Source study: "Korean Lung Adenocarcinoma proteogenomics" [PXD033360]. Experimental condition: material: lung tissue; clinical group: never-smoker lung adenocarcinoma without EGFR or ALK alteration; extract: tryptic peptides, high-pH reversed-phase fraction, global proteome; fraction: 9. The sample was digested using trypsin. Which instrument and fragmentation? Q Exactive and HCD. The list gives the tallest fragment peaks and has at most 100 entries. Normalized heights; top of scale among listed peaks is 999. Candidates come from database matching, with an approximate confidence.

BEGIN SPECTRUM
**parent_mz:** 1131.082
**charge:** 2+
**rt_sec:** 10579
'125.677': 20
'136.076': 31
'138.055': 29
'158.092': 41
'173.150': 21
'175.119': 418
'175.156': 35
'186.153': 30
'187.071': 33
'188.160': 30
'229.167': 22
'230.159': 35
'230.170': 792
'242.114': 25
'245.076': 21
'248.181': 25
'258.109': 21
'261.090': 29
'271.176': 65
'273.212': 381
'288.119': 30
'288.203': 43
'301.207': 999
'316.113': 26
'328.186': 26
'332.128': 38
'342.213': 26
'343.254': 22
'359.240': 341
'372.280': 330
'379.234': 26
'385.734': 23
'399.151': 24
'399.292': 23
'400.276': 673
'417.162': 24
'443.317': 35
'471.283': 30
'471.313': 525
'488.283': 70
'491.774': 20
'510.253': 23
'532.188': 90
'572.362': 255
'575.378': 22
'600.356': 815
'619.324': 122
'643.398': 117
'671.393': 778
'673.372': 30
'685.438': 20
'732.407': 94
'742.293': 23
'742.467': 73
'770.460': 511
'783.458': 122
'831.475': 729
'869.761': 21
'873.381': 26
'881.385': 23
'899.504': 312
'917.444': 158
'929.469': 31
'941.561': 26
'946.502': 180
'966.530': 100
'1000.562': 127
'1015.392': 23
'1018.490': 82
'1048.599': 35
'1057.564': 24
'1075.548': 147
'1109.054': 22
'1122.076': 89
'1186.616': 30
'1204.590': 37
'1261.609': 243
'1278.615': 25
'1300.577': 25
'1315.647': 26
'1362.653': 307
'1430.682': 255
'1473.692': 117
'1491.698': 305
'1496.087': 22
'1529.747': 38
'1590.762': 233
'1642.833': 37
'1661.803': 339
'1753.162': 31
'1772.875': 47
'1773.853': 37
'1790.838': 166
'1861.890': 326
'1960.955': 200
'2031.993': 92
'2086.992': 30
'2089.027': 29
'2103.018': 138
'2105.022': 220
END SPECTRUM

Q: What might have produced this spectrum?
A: [TMT6plex]-AVAEAVETGEEDVIMEALR
Est. probability: 99%

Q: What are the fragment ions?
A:
301.21  b1
600.36  b4
230.17  cleaved tag
671.39  b5
831.48  y7
400.28  b2
471.31  b3
770.46  b6
175.12  y1
273.21  a1
359.24  y3
1661.80  y15
372.28  a2
1861.89  y17
899.50  b7
1362.65  y12
1491.70  y13
1430.68  b12
572.36  a4
1261.61  y11
1590.76  y14
1960.96  y18
946.50  y8
1790.84  y16
1075.55  y9
619.32  y5
643.40  a5
1473.69  y13-H2O
732.41  y6
1122.08  precursor-H2O++
742.47  a6
488.28  y4
271.18  y2-NH3
288.20  y2
158.09  y1-NH3
1529.75  b13
332.13  internal MEA
1204.59  y10
1642.83  b14
443.32  a3
187.07  internal GE
929.47  y8-NH3
1186.62  b10
288.12  internal ETG
261.09  internal ME
328.19  internal DVI
316.11  internal GEE
342.21  y3-NH3
1315.65  b11
1057.56  b9
417.16  internal ETGE
245.08  internal ED

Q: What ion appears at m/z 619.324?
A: The peak at m/z 619.324 is the ion y5, which here means the last 5 residues (MEALR), charge 1+.

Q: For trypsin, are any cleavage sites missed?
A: It has none.

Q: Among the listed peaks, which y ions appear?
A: y1, y2, y3, y4, y5, y6, y7, y8, y9, y10, y11, y12, y13, y14, y15, y16, y17 and y18.